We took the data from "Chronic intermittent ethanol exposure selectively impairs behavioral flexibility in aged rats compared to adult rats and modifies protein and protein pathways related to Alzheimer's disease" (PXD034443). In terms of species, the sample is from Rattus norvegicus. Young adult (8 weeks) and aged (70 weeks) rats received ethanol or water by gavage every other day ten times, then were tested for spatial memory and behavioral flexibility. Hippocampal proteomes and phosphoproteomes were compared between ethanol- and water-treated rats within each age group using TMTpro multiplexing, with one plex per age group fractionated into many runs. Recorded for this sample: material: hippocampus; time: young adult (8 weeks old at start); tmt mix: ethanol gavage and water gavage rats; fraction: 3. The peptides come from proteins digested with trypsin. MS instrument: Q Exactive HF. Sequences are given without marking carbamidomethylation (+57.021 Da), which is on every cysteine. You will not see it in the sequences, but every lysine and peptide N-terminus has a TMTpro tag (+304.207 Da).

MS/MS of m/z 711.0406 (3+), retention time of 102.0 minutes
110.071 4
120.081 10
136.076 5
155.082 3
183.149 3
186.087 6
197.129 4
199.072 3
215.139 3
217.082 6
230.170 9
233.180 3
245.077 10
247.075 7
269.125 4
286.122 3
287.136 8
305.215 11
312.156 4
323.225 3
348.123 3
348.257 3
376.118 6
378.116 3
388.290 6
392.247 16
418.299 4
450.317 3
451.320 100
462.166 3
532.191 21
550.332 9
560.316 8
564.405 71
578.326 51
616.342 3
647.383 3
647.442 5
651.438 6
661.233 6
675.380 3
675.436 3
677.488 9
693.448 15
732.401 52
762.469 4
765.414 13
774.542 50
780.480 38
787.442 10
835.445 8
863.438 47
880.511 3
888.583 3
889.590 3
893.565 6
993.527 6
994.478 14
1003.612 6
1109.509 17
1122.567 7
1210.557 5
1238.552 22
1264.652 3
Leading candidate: SWPGMMDELSELK
Certainty: 99%
Mods: only the fixed ones
Formula: C82[13C]14H153N17[15N]4O28S2
Calculated monoisotopic mass: 2130.0986 Da
Explained intensity: 73%
Protein: Dpy-19 like C-mannosyltransferase 3 (Dpy19l3, D4A9G5)
Residues: 540-552
What each peak is: 451.32: y1, 564.41: y2, 693.45: y3, 780.48: y4, 893.57: y5, 392.25: b1, 578.33: b2, 675.38: b3, 732.40: b4, 863.44: b5, 994.48: b6, 1109.51: b7, 1238.55: b8, 675.44: y3-H2O, 762.47: y4-H2O, 560.32: b2-H2O, 550.33: a2, 647.38: a3, 835.45: a5, 1210.56: a8, 155.08: int PG, 199.07: int SE-H2O, 217.08: int SE, 245.08: int DE, 247.08: int MD, 286.12: int PGM, 376.12: int MDE, 378.12: int MMD, 532.19: int PGMMD, 661.23: int PGMMDE, 305.22: intact tag